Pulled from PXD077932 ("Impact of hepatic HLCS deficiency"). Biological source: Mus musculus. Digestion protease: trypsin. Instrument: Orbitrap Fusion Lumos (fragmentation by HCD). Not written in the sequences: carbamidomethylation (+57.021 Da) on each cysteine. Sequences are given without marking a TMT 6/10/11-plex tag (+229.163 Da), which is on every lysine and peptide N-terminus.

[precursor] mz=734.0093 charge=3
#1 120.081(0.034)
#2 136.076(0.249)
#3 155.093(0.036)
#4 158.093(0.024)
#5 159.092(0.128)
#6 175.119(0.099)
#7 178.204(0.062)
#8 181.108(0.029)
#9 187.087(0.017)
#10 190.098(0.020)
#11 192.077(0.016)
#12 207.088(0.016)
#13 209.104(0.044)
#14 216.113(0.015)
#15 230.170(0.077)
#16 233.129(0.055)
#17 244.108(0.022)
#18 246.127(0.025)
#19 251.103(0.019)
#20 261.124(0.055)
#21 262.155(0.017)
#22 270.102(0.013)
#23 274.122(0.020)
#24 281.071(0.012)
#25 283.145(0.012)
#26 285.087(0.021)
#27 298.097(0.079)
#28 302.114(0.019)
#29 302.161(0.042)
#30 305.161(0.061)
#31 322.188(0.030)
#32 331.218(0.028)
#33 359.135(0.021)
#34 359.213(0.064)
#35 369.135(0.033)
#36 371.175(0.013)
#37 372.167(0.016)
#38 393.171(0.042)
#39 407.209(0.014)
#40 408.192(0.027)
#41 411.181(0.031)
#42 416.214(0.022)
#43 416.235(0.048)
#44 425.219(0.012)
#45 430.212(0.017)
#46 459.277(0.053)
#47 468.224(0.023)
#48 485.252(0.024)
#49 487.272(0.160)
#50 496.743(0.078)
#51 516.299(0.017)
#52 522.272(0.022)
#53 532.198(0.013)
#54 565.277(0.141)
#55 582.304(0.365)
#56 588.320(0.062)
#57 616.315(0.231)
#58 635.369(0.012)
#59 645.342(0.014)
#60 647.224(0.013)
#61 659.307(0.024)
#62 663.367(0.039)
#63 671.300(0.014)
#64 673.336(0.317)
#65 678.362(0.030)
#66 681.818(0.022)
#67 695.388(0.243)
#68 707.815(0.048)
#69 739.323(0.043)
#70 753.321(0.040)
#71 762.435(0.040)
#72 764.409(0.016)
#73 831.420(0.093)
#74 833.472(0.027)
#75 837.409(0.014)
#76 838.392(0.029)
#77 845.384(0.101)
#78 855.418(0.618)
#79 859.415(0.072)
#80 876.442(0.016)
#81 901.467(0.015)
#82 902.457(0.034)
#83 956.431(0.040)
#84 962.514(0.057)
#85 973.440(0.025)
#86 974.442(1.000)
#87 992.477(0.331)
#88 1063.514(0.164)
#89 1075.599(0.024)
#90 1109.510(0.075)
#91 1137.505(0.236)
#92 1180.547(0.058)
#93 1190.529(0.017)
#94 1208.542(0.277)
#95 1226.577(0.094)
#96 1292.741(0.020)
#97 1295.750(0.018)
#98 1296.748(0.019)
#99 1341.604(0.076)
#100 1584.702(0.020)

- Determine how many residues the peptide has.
  Length: 16 residues.

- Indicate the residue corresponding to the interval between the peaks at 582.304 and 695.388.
  Between the peaks lies a gap of 113.084, matching leucine or isoleucine (L/I), for which the residue mass is 113.084.

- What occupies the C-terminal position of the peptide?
  Arginine, symbol R.

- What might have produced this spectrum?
  EGAEGWDYAHCLPYFR, near certain, 99%

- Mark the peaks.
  {"974.442": "b7", "855.418": "y6", "582.304": "y4", "992.477": "y7", "673.336": "b5", "1208.542": "b9", "136.076": "Imm-Y", "695.388": "y5", "1137.505": "b8", "616.315": "b4", "1063.514": "y8", "487.272": "b3", "565.277": "y4-NH3", "159.092": "Imm-W", "175.119": "y1", "1226.577": "y9", "831.420": "a6", "298.097": "int(HC)", "496.743": "y7^2", "230.170": "intact tag", "1341.604": "y10", "1109.510": "a8", "859.415": "b6", "359.213": "b1", "588.320": "a4", "305.161": "y2-NH3", "1180.547": "a9", "233.129": "int(PY-CO)", "261.124": "int(PY)", "459.277": "a3", "416.235": "b2", "209.104": "int(AH)", "753.321": "b11^2", "956.431": "b7-H2O", "120.081": "Imm-F", "369.135": "int(AHC)", "411.181": "int(HCL)", "678.362": "y5-NH3", "322.188": "y2", "181.108": "int(AH-CO)", "838.392": "y6-NH3", "331.218": "a1", "408.192": "int(PYF)", "246.127": "int(CL-CO)", "158.093": "y1-NH3", "485.252": "y3", "468.224": "y3-NH3", "244.108": "int(GW)", "359.135": "int(GWD)", "274.122": "int(CL)", "1584.702": "y12", "302.114": "int(WD)", "1190.529": "b9-H2O", "372.167": "int(YAH)", "216.113": "int(GW-CO)", "671.300": "y10^2", "645.342": "a5", "532.198": "int(YAHC)", "270.102": "int(HC-CO)", "371.175": "int(CLP)", "283.145": "y4-NH3^2"}

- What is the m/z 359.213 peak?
  What appears at m/z 359.213 is b1, namely the first residue (E), charge 1+.

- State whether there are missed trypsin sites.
  No missed cleavages.

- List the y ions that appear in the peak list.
  y1, y2, y3, y4, y5, y6, y7, y8, y9, y10 and y12.